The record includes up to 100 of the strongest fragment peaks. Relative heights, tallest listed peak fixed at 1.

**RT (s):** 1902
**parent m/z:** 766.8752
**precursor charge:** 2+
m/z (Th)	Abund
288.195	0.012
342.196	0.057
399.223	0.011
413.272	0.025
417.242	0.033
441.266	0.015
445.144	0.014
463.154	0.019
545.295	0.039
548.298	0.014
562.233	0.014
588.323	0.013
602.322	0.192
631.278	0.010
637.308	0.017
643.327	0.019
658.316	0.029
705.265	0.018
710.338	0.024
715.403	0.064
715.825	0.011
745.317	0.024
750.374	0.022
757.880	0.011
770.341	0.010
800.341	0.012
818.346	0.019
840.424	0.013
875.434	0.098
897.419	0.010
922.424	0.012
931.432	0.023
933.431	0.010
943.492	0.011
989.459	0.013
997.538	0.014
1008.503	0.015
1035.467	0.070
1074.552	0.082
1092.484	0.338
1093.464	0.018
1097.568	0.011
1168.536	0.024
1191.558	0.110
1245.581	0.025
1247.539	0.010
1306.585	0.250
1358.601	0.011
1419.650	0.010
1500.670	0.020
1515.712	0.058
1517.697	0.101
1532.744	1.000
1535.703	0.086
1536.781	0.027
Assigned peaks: y3 +ELR (417.242), y4 +Q (545.295), y5 +G (602.322), y6 +I (715.403), y7 +C[+57.0215] (875.434), y8 +C[+57.0215] (1035.467), y9 +G (1092.484), y10 +V (1191.558), y11 +D (1306.585), y12 +L (1419.650), y12²⁺ (710.338), b3 +LLD (342.196), b4 +V (441.266), b6 +GC[+57.0215] (658.316), b7 +C[+57.0215] (818.346), b8 +I (931.432), b7-H2O (800.341), a4 (413.272), p-H2O²⁺ (757.880), p (1532.744)
What it could be:
1) LLDVGC[+57.0215]C[+57.0215]IGQELR [confident, 99%]
Modified residues: carbamidomethylation on C6 and carbamidomethylation on C7
Molecular formula: C63H109N19O21S2
Monoisotopic mass: 1531.7487 Da
Bonds covered: 10 of 12
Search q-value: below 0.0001
Residues whose order the peaks leave open: E11-R13

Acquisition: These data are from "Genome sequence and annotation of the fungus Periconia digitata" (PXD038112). Sampled organism(s): Periconia digitata. The protease used was trypsin. The mass spectrometer was timsTOF Pro.